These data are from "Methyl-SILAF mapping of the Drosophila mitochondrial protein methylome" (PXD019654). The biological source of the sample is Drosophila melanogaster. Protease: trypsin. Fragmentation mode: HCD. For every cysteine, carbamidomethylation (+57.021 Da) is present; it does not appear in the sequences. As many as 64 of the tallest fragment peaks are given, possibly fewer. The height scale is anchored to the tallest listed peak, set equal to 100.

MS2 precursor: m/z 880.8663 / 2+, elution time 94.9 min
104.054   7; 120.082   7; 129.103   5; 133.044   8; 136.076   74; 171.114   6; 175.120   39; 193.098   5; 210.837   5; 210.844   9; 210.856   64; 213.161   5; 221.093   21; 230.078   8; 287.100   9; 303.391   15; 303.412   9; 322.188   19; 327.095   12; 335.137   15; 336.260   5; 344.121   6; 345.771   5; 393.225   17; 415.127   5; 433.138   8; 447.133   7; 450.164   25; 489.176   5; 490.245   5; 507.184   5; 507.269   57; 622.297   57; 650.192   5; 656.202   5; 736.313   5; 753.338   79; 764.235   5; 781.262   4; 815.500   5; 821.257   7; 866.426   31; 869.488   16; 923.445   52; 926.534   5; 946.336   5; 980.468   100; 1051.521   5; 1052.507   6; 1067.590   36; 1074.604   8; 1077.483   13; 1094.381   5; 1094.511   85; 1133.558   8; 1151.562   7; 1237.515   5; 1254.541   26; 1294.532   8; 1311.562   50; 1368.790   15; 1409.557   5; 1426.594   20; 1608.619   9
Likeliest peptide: YGNN[+0.9840]GCNGGLMDNAFR (confidence 99%)
Chemical formula: C71H105N23O26S2; Theoretical neutral mass: 1759.7043 Da; Error: +7.8 ppm; Share of listed intensity explained: 77%; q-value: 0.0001
Annotated peaks:
104.054   7 imm M; 120.082   7 imm F; 129.103   5 ?; 133.044   8 imm C(cam); 136.076   74 imm Y; 171.114   6 internal-GL; 175.120   39 y1+; 193.098   5 a2+; 210.837   5 ?; 210.844   9 ?; 210.856   64 ?; 213.161   5 ?; 221.093   21 b2+; 230.078   8 internal-NN[+0.9840]; 287.100   9 internal-GNN[+0.9840]; 303.391   15 ?; 303.412   9 ?; 322.188   19 y2+; 327.095   12 ?; 335.137   15 b3+; 336.260   5 ?; 344.121   6 internal-GNN[+0.9840]G; 345.771   5 ?; 393.225   17 y3+; 415.127   5 ?; 433.138   8 b4-NH3+; 447.133   7 internal-NN[+0.9840]GC; 450.164   25 b4+; 489.176   5 b5-H2O+; 490.245   5 y4-NH3+; 507.184   5 b5+; 507.269   57 y4+; 622.297   57 y5+; 650.192   5 b6-NH3+; 656.202   5 ?; 736.313   5 y6-NH3+; 753.338   79 y6+; 764.235   5 b7-NH3+; 781.262   4 b7+; 815.500   5 ?; 821.257   7 b8-NH3+; 866.426   31 y7+; 869.488   16 ?; 923.445   52 y8+; 926.534   5 ?; 946.336   5 ?; 980.468   100 y9+; 1051.521   5 ?; 1052.507   6 ?; 1067.590   36 ?; 1074.604   8 ?; 1077.483   13 y10-NH3+; 1094.381   5 ?; 1094.511   85 y10+; 1133.558   8 ?; 1151.562   7 ?; 1237.515   5 y11-NH3+; 1254.541   26 y11+; 1294.532   8 y12-NH3+; 1311.562   50 y12+; 1368.790   15 ?; 1409.557   5 y13-NH3+; 1426.594   20 y13+; 1608.619   9 ?